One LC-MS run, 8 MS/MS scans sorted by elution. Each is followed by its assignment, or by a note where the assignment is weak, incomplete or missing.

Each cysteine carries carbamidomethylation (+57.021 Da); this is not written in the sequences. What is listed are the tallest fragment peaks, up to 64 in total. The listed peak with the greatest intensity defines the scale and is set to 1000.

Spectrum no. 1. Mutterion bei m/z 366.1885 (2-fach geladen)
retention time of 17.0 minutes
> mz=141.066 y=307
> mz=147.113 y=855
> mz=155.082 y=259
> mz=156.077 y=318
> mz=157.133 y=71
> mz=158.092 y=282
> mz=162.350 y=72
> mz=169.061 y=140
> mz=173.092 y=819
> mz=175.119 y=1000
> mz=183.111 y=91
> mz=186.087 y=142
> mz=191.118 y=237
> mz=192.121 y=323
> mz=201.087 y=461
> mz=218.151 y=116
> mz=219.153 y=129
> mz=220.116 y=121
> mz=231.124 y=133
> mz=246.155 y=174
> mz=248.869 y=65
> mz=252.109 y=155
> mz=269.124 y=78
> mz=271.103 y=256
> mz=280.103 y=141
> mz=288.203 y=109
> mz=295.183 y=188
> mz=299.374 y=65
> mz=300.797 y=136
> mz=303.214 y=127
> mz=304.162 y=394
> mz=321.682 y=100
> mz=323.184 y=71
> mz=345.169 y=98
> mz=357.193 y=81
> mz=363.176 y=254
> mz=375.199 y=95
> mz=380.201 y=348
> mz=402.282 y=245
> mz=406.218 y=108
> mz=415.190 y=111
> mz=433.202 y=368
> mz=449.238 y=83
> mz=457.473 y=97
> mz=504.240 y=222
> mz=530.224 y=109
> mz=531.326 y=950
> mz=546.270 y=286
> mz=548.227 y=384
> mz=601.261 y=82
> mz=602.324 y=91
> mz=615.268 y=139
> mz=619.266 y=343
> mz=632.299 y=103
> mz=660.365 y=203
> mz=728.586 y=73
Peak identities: none
Top hit: no confident match

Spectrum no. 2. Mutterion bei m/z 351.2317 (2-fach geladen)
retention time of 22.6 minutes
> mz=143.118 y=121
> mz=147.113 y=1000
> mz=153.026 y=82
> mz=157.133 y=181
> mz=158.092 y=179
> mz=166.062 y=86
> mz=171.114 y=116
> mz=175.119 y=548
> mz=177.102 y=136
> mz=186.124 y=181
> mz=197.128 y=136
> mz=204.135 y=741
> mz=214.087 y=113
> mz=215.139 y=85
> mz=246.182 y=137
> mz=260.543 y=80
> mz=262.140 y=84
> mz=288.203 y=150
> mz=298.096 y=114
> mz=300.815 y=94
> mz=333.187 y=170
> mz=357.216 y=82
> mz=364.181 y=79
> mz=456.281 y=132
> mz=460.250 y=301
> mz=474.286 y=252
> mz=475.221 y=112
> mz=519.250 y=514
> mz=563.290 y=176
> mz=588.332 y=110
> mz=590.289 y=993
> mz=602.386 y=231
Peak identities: none
Top hit: no peptide assigned

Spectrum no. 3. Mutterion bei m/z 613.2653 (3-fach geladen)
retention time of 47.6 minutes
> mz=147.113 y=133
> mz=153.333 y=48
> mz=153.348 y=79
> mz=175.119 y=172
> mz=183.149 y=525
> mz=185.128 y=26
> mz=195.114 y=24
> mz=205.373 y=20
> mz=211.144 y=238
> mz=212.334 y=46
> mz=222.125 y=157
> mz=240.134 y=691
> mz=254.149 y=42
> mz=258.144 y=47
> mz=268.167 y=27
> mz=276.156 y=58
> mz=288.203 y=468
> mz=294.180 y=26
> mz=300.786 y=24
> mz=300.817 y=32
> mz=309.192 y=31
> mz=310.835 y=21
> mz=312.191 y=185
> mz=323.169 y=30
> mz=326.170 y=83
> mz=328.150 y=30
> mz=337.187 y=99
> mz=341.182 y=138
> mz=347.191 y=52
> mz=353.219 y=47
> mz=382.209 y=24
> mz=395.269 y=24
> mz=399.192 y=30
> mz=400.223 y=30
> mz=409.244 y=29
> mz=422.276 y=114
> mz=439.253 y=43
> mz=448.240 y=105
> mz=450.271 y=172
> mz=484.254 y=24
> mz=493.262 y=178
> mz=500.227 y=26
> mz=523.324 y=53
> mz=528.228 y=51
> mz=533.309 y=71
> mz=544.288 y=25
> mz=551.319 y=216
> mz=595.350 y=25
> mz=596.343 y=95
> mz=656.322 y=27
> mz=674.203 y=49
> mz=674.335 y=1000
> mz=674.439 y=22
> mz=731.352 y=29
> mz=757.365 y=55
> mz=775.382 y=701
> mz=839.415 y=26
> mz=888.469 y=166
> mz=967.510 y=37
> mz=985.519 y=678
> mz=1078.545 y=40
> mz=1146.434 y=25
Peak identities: none
Top hit: none found

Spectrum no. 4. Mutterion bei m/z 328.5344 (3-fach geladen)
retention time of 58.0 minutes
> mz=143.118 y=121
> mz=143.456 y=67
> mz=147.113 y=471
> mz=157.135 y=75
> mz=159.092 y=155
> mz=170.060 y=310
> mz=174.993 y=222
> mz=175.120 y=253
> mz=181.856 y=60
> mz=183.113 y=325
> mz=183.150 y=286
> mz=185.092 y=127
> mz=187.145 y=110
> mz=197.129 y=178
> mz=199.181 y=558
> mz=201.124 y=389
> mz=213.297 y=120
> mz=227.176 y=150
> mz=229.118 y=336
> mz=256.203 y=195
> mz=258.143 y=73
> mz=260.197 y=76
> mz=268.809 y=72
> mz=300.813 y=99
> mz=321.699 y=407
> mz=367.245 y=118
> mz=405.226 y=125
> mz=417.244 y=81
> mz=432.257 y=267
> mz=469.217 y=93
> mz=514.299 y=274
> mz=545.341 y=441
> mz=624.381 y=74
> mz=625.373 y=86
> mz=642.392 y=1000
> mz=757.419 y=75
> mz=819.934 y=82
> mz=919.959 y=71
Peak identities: {"y1": 147.113, "a2": 199.181, "int(LD-CO)": 201.124, "b2": 227.176, "int(LD)": 229.118, "y2-H2O": 258.143, "y5++": 321.699, "int(PIR)": 367.245, "y3": 432.257, "y4": 545.341, "y5-H2O": 624.381, "y5-NH3": 625.373, "y5": 642.392, "y6": 757.419}
Top hit: LLDPIREK (prob. 0.90)
Mods: none; Error: +0.2 ppm; Bonds covered: 5 of 7; Protein's organism: Rattus norvegicus

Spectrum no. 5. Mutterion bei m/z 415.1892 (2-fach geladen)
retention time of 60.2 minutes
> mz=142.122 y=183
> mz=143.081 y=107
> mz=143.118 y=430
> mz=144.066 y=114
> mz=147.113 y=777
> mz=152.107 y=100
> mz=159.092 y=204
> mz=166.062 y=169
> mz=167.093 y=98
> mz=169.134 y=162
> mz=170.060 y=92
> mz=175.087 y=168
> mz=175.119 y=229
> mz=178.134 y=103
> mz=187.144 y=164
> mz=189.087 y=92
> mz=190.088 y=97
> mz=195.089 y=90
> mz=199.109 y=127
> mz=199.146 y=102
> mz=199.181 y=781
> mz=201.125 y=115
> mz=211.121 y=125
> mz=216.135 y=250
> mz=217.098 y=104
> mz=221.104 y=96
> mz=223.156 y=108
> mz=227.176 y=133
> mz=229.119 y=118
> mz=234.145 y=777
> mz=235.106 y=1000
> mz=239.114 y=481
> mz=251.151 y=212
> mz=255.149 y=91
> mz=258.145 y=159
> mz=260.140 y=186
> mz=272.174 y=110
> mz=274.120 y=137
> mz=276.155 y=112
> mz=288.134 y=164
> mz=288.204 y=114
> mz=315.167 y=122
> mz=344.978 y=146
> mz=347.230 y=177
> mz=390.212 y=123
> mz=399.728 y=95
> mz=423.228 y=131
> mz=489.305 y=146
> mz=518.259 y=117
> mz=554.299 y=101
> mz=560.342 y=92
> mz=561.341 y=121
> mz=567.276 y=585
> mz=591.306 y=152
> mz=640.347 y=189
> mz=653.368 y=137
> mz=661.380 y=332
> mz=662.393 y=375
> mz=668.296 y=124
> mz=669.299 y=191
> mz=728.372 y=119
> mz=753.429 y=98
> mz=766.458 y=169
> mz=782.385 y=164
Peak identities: {"y1": 147.113, "a2": 235.106, "y2-H2O": 258.145, "y2": 276.155, "y3": 423.228, "y5": 567.276}
Top hit: DFGSFEK (prob. 0.70)

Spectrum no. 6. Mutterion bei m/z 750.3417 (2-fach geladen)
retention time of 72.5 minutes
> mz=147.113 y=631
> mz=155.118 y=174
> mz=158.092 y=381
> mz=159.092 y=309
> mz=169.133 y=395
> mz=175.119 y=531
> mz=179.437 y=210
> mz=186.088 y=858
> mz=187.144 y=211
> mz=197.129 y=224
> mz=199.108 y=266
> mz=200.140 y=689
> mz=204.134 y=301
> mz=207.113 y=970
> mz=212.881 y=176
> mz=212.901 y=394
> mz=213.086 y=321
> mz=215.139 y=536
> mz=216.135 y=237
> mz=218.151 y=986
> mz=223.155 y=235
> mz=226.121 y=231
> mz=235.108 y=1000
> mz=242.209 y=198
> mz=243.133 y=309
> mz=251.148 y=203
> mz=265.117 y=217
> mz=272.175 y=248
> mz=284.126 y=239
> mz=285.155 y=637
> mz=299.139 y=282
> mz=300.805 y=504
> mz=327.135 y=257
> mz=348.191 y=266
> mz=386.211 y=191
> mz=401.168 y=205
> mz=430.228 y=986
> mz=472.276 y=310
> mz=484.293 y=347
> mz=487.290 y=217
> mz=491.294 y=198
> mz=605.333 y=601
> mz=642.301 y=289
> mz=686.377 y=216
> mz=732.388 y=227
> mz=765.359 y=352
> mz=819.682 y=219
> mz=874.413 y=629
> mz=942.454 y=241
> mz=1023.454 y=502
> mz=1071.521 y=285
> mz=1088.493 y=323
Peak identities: {"y1": 147.113, "a2": 207.113, "b2": 235.108, "b3": 348.191, "y5": 605.333, "y6": 765.359, "y8": 1023.454, "y9-CH4SO": 1088.493}
Top hit: AYLEEECPTM(ox)LK (prob. 0.85)
Mods: oxidation on M10; Error: +0.3 ppm; Bonds covered: 6 of 11; Protein's organism: Rattus norvegicus

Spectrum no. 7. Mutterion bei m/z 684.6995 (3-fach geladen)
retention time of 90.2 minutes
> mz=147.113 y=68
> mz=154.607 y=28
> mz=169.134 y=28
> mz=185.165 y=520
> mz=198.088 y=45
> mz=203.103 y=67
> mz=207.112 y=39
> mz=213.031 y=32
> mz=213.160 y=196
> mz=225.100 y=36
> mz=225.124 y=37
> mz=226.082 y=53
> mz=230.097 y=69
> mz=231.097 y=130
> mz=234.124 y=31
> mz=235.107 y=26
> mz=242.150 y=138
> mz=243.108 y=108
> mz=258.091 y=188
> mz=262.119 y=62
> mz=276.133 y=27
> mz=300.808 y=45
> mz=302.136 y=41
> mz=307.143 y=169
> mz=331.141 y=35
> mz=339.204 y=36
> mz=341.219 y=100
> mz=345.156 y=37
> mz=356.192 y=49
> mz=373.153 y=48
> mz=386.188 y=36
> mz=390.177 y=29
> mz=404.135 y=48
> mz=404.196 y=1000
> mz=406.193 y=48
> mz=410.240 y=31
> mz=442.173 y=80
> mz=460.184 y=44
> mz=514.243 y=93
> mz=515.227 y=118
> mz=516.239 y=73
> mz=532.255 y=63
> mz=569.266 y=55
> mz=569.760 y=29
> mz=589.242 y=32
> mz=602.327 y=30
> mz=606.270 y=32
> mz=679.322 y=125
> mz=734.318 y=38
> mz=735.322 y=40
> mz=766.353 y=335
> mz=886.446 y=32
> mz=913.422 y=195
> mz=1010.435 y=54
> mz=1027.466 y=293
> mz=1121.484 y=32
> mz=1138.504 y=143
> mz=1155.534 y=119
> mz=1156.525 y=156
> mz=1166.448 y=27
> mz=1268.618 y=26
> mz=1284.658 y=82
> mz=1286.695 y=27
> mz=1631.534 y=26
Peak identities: {"y1": 147.113, "a2": 203.103, "b2": 231.097, "b3": 302.136, "y8": 886.446, "y12": 1284.658}
Top hit: TEAPVAAKPLTSPLDDAEVK (prob. 0.40)
Probably co-isolated: VLQNFSFQPCK (2+), giving b2 213.160, y2 307.143, b3 341.219, y3 404.196, y4 532.255, b5 602.327, y5 679.322, y6 766.353, y7 913.422, y8 1027.466

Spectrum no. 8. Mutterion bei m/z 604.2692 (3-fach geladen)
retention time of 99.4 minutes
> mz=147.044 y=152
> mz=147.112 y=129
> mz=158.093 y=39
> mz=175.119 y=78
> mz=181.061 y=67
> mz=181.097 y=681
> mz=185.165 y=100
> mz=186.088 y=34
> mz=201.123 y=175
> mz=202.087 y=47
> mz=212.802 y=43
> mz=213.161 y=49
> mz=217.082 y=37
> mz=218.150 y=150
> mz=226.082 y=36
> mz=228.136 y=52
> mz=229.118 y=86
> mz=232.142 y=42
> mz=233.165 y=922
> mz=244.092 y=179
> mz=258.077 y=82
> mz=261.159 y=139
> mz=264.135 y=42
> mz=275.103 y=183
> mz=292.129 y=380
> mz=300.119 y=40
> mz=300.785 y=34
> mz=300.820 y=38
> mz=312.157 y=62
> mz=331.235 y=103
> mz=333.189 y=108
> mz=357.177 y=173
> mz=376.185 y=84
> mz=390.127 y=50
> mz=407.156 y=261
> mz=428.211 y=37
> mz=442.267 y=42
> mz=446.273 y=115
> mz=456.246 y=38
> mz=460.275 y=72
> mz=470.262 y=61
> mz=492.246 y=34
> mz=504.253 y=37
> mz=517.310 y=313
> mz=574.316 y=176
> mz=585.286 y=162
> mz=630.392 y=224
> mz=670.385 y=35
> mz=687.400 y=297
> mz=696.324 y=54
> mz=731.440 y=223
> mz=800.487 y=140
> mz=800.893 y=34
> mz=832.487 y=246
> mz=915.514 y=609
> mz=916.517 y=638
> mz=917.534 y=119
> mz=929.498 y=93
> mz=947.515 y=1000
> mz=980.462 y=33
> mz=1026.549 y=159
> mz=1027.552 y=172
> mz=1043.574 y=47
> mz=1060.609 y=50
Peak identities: none
Top hit: none found
Several fragments fit a peptide of similar m/z: YQDILNEIAK (2+), giving y1 147.112, y2 218.150, b2 292.129, y3 331.235, b3 407.156, y4 460.275, y5 574.316, y6 687.400, y7 800.487, y8 915.514, y9 1043.574

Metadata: Derived from Rattus norvegicus. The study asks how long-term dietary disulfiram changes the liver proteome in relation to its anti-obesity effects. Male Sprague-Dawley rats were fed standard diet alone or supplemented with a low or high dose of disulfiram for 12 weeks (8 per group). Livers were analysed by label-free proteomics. Conditions of this sample: strain: Sprague-Dawley; material: liver; treatment: none (standard diet alone); dose: 0 mg/kg body weight; medium: standard diet; time: 12 weeks. Cleaved with trypsin. These are HCD spectra acquired on Q Exactive.